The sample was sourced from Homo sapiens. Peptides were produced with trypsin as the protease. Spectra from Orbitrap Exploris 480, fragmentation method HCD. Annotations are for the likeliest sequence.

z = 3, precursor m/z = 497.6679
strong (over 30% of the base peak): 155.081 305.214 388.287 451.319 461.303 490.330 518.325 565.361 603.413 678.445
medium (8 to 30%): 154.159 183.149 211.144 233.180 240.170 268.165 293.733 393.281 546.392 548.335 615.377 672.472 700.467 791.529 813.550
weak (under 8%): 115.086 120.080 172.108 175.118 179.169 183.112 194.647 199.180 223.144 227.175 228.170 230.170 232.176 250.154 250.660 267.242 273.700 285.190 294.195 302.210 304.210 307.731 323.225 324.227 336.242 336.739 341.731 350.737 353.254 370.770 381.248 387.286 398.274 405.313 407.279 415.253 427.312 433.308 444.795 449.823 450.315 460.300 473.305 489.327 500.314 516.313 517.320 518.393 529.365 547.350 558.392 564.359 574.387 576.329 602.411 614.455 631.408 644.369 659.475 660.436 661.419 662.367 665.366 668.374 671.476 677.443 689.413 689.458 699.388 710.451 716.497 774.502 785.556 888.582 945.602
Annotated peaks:
451.319  y1 +K(tmtpro)
565.361  y2 +N
678.445  y3 +L
791.529  y4 +L
888.582  y5 +P
444.795  y5^2+
945.602  y6 +G
473.305  y6^2+
689.458  y7^2+ +K(tmtpro)
546.392  b2 +LK(tmtpro)
273.700  b2^2+
603.413  b3 +G
302.210  b3^2+
700.467  b4 +P
350.737  b4^2+
813.550  b5 +L
407.279  b5^2+
433.308  y1-18
547.350  y2-18
548.335  y2-17
660.436  y3-18
661.419  y3-17
774.502  y4-17
529.365  b2-17
341.731  b4-18^2+
398.274  b5-18^2+
518.393  a2
672.472  a4
785.556  a5
268.165  int. GPL
324.227  int. PLL
381.248  int. GPLL
305.214  cleaved tag
Peptide: LK(tmtpro)GPLLNK(tmtpro)
Estimated confidence: almost certain
Other contenders: none in contention
Modifications: a TMTpro tag on K2 and a TMTpro tag on K8 | Monoisotopic mass: 1489.9841 Da | Mass error: -1.5 ppm | Cleavages seen: 7 of 7 | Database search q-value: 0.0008 | Species: Homo sapiens